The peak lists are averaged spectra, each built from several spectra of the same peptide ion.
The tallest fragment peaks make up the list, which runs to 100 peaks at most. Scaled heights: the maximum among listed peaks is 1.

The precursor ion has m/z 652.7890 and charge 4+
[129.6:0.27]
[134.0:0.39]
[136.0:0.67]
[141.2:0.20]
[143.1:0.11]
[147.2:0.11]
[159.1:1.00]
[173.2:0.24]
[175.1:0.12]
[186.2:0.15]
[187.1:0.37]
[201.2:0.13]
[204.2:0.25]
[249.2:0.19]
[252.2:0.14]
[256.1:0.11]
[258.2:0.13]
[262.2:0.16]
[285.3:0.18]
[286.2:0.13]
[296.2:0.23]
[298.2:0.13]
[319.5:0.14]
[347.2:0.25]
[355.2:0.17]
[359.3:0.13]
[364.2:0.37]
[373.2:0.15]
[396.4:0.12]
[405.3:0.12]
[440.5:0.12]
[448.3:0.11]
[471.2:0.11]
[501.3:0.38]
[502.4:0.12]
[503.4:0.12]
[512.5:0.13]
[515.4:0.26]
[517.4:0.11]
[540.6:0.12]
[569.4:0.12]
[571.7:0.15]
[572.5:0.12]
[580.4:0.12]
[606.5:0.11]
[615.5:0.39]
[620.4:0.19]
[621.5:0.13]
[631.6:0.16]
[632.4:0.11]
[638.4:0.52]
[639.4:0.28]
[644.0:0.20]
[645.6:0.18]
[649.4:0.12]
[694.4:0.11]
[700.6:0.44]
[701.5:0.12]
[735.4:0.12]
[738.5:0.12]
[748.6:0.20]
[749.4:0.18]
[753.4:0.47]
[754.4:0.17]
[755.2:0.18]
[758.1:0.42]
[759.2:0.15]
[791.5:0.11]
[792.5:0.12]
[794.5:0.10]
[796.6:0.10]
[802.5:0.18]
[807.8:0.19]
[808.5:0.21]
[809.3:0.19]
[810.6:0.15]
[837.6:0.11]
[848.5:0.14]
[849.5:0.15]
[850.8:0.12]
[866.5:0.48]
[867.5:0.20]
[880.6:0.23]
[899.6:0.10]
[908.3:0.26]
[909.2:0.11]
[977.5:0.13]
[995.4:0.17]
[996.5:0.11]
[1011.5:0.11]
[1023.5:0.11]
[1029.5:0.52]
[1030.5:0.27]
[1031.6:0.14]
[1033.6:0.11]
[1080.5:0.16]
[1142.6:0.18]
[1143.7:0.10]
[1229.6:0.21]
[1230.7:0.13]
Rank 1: DAC[Carbamidomethyl]YFHNSVDGLSLYIDHHC[Carbamidomethyl]GK (confidence 0.99)
Elemental formula: C113H162N32O36S2
Monoisotopic mass: 2607.1271 Da
Bond coverage: 15 of 21
Order not fixed by the main ion series: D1-A2, Y4-S8, G11-L12
Annotated peaks: 136.0 is imm(Y) | 147.2 is y1+ | 159.1 is a2+ | 186.2 is y2-H2O+ | 187.1 is b2+ | 204.2 is y2+ | 347.2 is b3+ | 364.2 is y3+ | 501.3 is y4+ | 502.4 is y4+ iso1 | 515.4 is y8++ | 615.5 is y10++ | 638.4 is y5+ | 639.4 is y5+ iso1 | 700.6 is y12++ | 753.4 is y6+ | 754.4 is y6+ iso1 | 758.1 is y13++ | 848.5 is y7-H2O+ | 866.5 is y7+ | 867.5 is y7+ iso1 | 908.3 is y16++ or b7+ | 995.4 is b8+ | 996.5 is b8+ iso1 | 1011.5 is y8-H2O+ | 1029.5 is y8+ | 1030.5 is y8+ iso1 | 1142.6 is y9+ | 1143.7 is y9+ iso1 | 1229.6 is y10+ | 1230.7 is y10+ iso1

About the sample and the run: Sample origin: Zea mays. Frag. method: HCD. The fragment scans are low resolution (about ±0.5 m/z).